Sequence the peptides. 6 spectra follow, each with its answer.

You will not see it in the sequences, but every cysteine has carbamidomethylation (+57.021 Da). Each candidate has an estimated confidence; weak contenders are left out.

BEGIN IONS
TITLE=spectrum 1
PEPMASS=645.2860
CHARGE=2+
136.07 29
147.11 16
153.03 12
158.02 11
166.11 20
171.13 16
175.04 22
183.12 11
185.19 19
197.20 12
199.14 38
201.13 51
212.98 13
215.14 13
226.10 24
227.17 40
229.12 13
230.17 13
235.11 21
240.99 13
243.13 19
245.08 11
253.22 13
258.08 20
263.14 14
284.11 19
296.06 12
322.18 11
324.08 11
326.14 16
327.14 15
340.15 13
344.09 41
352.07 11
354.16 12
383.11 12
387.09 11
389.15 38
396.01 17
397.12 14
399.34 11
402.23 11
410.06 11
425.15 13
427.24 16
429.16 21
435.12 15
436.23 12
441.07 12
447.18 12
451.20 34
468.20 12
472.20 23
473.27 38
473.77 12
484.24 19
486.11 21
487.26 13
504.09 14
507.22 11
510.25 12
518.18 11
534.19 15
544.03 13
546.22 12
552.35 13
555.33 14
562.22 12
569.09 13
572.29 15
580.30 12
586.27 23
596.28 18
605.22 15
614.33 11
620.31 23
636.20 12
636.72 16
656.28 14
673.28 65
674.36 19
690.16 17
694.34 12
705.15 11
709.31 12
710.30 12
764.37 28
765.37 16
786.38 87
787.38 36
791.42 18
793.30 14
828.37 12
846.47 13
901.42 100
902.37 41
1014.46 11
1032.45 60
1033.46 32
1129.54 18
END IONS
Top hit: CPMDLSTYFR
Reliability: firm
Assignments:
m/z 901.42: y(7)
m/z 786.38: y(6)
m/z 673.28: y(5)
m/z 1032.45: y(8)
m/z 902.37: y(7) 13C
m/z 389.15: b(3)
m/z 787.38: y(6) 13C
m/z 451.20: y(7)++
m/z 1033.46: y(8) 13C
m/z 136.07: Imm-Y
m/z 586.27: y(4)
m/z 175.04: y(1)
m/z 486.11: b(4)-H2O
m/z 258.08: b(2)
m/z 674.36: y(5) 13C
m/z 1129.54: y(9)
m/z 656.28: y(5)-NH3
m/z 504.09: b(4)
m/z 468.20: y(3)-NH3
m/z 636.20: parent-H2O++
m/z 322.18: y(2)
m/z 158.02: y(1)-NH3
m/z 1014.46: y(8)-H2O

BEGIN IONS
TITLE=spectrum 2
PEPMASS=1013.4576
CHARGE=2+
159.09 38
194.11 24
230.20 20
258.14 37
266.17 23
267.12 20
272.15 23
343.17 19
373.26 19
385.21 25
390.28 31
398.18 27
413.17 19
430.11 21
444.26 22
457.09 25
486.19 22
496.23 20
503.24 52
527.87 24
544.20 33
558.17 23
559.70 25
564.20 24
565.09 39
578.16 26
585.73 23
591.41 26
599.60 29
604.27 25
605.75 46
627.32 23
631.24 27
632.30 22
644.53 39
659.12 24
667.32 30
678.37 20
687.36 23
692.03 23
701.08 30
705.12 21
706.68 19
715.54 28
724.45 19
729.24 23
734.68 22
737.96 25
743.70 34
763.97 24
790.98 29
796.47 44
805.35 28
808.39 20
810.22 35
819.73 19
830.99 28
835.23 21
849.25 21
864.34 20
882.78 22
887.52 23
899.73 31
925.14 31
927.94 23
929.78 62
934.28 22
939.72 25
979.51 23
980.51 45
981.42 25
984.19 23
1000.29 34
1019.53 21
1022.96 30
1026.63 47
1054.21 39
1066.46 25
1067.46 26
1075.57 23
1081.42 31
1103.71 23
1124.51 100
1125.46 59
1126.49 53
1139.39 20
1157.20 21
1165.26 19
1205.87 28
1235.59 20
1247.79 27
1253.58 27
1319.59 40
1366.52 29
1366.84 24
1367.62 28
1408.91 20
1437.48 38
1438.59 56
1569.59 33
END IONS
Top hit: WAEAMANQGSGGAYEISQR
Reliability: good
Assignments:
m/z 1124.51: y(11)
m/z 1125.46: y(11) 13C
m/z 503.24: y(4)
m/z 980.51: y(9)
m/z 1437.48: y(14)
m/z 258.14: b(2)
m/z 390.28: y(3)
m/z 1366.52: y(13)
m/z 1067.46: y(10)
m/z 981.42: y(9) 13C
m/z 632.30: y(5) or a(6)
m/z 430.11: a(4)
m/z 230.20: a(2)
m/z 1235.59: y(12)-NH3

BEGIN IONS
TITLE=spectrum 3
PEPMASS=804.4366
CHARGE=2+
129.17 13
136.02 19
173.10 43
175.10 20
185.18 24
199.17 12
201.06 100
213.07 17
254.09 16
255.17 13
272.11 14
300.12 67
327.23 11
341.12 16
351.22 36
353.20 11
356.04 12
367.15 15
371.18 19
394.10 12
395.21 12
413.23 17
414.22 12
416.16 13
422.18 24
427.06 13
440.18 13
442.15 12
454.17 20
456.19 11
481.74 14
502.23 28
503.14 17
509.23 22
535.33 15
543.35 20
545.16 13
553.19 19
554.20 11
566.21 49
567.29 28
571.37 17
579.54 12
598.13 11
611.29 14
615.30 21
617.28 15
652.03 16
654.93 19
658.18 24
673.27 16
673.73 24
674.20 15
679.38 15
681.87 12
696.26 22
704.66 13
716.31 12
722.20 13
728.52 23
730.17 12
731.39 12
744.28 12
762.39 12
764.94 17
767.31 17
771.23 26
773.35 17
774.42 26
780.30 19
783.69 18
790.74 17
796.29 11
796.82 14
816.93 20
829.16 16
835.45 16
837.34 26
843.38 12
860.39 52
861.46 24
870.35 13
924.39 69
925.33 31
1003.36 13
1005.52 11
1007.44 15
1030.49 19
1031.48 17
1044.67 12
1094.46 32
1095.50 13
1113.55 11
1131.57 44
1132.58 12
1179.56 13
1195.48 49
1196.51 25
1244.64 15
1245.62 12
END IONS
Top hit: TVVITGISGTLGSAM[+15.9949]GK
Reliability: firm
Assignments:
m/z 201.06: b(2)
m/z 924.39: y(10)
m/z 300.12: b(3)
m/z 1195.48: y(13)
m/z 566.21: y(6)
m/z 173.10: a(2)
m/z 351.22: y(3)
m/z 1094.46: y(12)
m/z 925.33: y(10) 13C
m/z 837.34: y(9)
m/z 1196.51: y(13) 13C
m/z 422.18: y(4)
m/z 509.23: y(5)
m/z 543.35: a(6)
m/z 553.19: b(6)-H2O
m/z 654.93: y(14)++
m/z 780.30: y(8)
m/z 571.37: b(6)
m/z 413.23: b(4)
m/z 679.38: y(7)
m/z 272.11: a(3)
m/z 1095.50: y(12) 13C

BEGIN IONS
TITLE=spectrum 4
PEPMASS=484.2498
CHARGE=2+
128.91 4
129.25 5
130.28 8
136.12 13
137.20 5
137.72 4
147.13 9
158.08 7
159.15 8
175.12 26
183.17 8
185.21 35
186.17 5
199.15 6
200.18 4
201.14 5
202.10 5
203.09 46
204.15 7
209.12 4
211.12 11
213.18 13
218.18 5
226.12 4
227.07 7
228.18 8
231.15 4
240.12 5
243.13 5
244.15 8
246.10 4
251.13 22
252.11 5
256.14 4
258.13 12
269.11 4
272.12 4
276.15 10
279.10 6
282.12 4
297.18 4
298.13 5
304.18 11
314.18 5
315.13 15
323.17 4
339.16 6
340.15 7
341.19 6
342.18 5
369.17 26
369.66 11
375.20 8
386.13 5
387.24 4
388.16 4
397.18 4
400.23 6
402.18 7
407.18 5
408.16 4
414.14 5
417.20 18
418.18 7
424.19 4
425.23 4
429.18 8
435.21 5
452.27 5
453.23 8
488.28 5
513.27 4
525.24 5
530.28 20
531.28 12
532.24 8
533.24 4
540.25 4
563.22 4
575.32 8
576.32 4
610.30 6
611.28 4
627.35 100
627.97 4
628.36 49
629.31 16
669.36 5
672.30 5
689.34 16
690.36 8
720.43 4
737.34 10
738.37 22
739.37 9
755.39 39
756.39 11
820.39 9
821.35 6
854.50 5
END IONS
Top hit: FMNSLVEK
Reliability: good
Assignments:
m/z 251.13: a(2)
m/z 689.34: y(6)
m/z 258.13: y(2)-H2O
m/z 276.15: y(2)
m/z 147.13: y(1)
m/z 820.39: y(7)
m/z 375.20: y(3) or b(3)-H2O
m/z 690.36: y(6) 13C
m/z 279.10: b(2)
m/z 488.28: y(4)

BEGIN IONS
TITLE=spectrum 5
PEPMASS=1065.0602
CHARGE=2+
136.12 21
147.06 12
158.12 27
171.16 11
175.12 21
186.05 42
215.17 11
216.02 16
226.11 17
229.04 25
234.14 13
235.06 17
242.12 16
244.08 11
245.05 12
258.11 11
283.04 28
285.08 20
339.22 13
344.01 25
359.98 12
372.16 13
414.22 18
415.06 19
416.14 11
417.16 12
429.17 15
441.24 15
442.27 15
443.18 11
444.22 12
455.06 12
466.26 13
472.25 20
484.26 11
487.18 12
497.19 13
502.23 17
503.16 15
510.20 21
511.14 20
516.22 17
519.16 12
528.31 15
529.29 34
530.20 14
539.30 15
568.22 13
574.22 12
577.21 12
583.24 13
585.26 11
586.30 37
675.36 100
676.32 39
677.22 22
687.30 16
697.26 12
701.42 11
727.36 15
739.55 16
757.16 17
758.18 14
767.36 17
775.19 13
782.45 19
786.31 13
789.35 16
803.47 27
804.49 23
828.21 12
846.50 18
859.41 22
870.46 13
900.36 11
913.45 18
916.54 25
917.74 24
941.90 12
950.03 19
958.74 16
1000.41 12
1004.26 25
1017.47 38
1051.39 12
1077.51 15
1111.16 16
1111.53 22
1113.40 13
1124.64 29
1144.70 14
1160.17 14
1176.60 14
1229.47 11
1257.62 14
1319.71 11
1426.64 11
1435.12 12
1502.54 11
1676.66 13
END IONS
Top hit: LINWDDLASELTDIEIIR
Reliability: good
Assignments:
m/z 158.12: y(1)-NH3
m/z 859.41: y(7)
m/z 510.20: b(4)-NH3
m/z 175.12: y(1)
m/z 913.45: a(8)
m/z 757.16: b(6)
m/z 870.46: b(7)

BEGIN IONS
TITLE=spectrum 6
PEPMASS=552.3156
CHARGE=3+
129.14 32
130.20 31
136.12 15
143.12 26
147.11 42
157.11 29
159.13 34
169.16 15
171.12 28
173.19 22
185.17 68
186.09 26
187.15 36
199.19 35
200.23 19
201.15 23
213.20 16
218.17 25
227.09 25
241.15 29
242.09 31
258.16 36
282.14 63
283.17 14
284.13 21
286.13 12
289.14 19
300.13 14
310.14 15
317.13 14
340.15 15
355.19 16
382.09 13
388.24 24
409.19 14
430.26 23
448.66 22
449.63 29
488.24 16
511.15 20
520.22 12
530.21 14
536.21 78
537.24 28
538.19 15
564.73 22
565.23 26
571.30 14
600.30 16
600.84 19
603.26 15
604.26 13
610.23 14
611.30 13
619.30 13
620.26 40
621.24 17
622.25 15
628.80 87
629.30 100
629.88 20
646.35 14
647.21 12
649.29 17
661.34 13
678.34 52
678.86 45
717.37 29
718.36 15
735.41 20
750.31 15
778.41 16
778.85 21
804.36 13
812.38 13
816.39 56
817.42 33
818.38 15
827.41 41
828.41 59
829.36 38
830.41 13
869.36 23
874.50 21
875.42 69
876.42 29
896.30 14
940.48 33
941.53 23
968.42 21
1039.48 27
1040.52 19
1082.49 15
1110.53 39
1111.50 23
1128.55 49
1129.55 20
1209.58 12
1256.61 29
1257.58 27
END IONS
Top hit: VSLVGAGMIGRPEVAAK
Reliability: firm
Assignments:
m/z 629.30: y(13)++
m/z 536.21: y(10)++
m/z 282.14: b(3)-H2O
m/z 828.41: b(9)
m/z 678.34: y(14)++
m/z 1128.55: y(11)
m/z 147.11: y(1)
m/z 827.41: y(8)
m/z 829.36: b(9) 13C
m/z 187.15: b(2)
m/z 159.13: a(2)
m/z 940.48: y(9)
m/z 129.14: y(1)-H2O
m/z 1256.61: y(13)
m/z 1257.58: y(13) 13C
m/z 565.23: y(11)++
m/z 218.17: y(2)
m/z 388.24: y(4)
m/z 941.53: y(9) 13C
m/z 778.85: y(16)++
m/z 1129.55: y(11) 13C
m/z 735.41: y(15)++
m/z 289.14: y(3)
m/z 600.30: y(12)++
m/z 300.13: b(3)

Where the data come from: Organism(s): Trichodesmium erythraeum IMS101. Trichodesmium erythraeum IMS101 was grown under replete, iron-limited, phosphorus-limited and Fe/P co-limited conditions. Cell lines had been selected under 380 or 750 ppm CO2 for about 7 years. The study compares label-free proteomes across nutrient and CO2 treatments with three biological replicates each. The sample: strain: IMS101. Cleaved with trypsin. What were the spectra measured on? Orbitrap Fusion. Fragment m/z values are accurate only to about 0.5.